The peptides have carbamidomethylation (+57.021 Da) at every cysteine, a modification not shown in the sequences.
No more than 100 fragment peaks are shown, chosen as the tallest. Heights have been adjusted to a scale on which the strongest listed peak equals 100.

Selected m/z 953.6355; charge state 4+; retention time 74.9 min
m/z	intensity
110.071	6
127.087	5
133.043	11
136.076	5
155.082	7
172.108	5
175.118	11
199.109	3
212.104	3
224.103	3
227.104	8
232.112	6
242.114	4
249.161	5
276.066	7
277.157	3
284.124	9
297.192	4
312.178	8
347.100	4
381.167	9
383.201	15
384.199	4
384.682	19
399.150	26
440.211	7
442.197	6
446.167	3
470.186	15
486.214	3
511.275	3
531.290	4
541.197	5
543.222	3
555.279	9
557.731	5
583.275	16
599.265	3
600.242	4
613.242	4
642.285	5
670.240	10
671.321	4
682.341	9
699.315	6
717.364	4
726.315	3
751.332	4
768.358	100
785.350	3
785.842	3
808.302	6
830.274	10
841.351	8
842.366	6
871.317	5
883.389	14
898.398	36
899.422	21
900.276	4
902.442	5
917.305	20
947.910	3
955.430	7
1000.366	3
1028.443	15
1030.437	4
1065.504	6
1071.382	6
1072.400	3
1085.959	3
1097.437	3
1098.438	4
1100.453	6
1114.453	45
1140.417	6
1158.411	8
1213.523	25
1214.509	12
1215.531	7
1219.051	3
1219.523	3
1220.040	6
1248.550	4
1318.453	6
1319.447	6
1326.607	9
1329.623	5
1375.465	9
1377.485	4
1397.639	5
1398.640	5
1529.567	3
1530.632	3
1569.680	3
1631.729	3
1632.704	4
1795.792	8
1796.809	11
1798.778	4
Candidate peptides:
* GWHCECSPGSCGPGLDCVPEGDALVCADPCQAHR (confident, 99%)
Modified residues: only the fixed ones
Formula: C153H231N49O54S6
Precursor mass error: -0.8 ppm
Intensity explained: 67%
Cleavages seen: 20 of 33
Source protein: Uromodulin (UMOD, P07911)
Residues: 145-178
Organism: Homo sapiens
Termini: one end was not made by the enzyme
What each peak is: {"110.071": "imm. H", "127.087": "internal PG-CO", "133.043": "imm. C(cam)", "155.082": "internal PG", "175.118": "y1", "199.109": "internal PE-CO", "212.104": "internal GPG", "224.103": "internal SPG-H2O", "227.104": "internal PE", "242.114": "internal SPG", "276.066": "internal DC", "284.124": "internal PEG", "312.178": "y2", "347.100": "internal CAD", "381.167": "b3", "384.682": "y6++", "399.150": "internal PEGD", "442.197": "y7++", "470.186": "internal PEGDA", "511.275": "y4", "541.197": "b4", "543.222": "internal PGLDC", "557.731": "y9++", "583.275": "internal PEGDAL", "599.265": "y16+++", "670.240": "b5", "751.332": "y6-NH3", "768.358": "y6", "785.350": "y14++", "830.274": "b6", "841.351": "y15-NH3++", "883.389": "y7", "898.398": "y16++", "917.305": "b7", "1071.382": "b9", "1097.437": "y9-NH3", "1098.438": "y9-NH3 isotope", "1114.453": "y9", "1158.411": "b10", "1213.523": "y10", "1219.051": "y22++", "1318.453": "b11", "1319.447": "b11 isotope", "1326.607": "y11", "1375.465": "b12", "1397.639": "y12", "1398.640": "y12 isotope", "1569.680": "y14", "1795.792": "y16", "1796.809": "y16 isotope"}

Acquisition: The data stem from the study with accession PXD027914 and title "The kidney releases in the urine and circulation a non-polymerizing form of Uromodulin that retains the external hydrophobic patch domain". In terms of species, the sample is from Homo sapiens. Sample details: material: urine; method: Orbitrap Exploris 480, FAIMS 3 compensation voltages, 180 min gradient. Enzyme: trypsin. The fragments were produced by HCD.